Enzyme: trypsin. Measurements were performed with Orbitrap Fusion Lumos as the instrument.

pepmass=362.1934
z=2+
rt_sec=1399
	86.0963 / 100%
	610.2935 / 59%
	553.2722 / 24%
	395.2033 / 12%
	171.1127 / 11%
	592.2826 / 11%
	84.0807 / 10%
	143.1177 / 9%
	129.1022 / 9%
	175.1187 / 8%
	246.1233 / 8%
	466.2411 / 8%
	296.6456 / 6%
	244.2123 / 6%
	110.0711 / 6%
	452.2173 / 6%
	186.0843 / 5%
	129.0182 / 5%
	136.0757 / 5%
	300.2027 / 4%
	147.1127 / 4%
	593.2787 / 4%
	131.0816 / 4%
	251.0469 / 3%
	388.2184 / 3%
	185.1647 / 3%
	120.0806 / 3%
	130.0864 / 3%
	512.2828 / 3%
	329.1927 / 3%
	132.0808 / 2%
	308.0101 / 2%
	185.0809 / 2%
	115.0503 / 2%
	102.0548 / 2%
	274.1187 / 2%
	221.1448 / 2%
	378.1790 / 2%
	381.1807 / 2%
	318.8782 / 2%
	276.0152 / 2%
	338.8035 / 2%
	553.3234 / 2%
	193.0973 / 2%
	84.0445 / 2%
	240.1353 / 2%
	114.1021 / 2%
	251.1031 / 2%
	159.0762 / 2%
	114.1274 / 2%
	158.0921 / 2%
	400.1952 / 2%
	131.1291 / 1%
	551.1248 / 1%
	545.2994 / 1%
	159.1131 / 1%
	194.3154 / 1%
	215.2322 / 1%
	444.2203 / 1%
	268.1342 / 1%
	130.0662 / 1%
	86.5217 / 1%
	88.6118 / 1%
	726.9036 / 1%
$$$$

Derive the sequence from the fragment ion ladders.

Precursor m/z = 362.1934, charge = 2+, neutral mass = 722.372 Da.

y ladder (C-terminus first), start = water + proton (19.018):
y1 175.1187: +156.1009 = R
y3 395.2033: +220.0846 = a gap (could be G + Y, in either order)
y4 466.2411: +71.0378 = A
y5 553.2722: +87.0311 = S
y6 610.2935: +57.0213 = G
Delta (MH+ - last y): 113.09 = L/I

The steps fix LGSA(220.0846 Da)R, where a mass stands for residues that they leave open. Leu and Ile weigh the same, so both are written L.

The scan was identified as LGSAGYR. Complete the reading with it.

220.0846 = GY (calculated 220.085)
The whole peptide comes to 722.371 Da, against 722.372 measured.

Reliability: 99%
Peak annotations: {"immonium L/I": 86.0963, "int SA-CO": 131.0816, "immonium Y": 136.0757, "a2": 143.1177, "y1-NH3": 158.0921, "int SA": 159.0762, "b2": 171.1127, "y1": 175.1187, "b3-H2O": 240.1353, "y5-H2O++": 268.1342, "y6-H2O++": 296.6456, "y3-NH3": 378.1790, "y3": 395.2033, "y4": 466.2411, "y5": 553.2722, "y6-H2O": 592.2826, "y6": 610.2935}